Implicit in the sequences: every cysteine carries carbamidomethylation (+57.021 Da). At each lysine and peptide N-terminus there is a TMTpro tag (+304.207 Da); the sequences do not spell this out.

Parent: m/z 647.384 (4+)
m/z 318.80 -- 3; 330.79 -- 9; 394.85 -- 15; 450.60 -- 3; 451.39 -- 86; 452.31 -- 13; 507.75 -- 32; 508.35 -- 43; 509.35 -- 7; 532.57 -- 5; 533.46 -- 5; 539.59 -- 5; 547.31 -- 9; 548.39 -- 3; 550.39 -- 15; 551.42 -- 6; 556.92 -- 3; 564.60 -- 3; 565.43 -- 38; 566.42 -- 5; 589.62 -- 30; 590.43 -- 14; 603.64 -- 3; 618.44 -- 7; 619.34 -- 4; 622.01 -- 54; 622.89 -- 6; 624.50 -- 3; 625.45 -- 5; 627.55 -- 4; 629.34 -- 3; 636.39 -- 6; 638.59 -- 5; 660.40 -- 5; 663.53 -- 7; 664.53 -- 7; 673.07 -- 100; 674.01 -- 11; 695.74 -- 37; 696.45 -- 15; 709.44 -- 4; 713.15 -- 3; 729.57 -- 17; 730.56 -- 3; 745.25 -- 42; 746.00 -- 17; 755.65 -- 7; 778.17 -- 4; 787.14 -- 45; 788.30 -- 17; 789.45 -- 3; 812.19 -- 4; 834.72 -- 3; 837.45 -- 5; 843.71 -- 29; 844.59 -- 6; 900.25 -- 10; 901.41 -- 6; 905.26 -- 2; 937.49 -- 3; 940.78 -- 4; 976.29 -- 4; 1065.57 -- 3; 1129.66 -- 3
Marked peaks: b4(2+) 330.79, b5(2+) 394.85, y1 451.39, y1 iso1 452.31, y2 508.35, y2 iso1 509.35, b3 547.31, b3 iso1 548.39, b8(2+) 565.43, y3-H2O 618.44, b9(2+) 622.01, y10(2+) 624.50, y3 636.39, b4 660.40, y11(2+) 673.07, y12(2+) 729.57, b12(2+) 755.65, y13(2+) 787.14, b13(2+) 812.19, y14(2+) 843.71, y15(2+) 900.25, b8 1129.66
What it could be:
1) GANIQLLDLPGIIEGAAQGK | 0.99
Molecular formula: C103[13C]14H198N26[15N]4O34 | Calculated mass: 2585.5038 Da | Explained intensity: 58% | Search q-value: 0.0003 | Protein: Developmentally-regulated GTP-binding protein 2 (DRG2, P55039) | Location: 108-127 | Taxon: Homo sapiens | Measured neutral mass: 2585.507 Da

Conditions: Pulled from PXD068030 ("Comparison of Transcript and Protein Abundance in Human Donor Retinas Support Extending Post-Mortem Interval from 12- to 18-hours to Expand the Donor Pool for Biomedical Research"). The sample derives from Homo sapiens. Experimental condition: material: retina (macular punch inferior to fovea); mixed in multiplex: post-mortem interval 12 h and 18 h, 7 donors; fraction: high pH fraction 32% acetonitrile. Digest: trypsin. Instrument: Orbitrap Eclipse, CID. Fragments were measured at unit resolution, so match them within 0.5 m/z.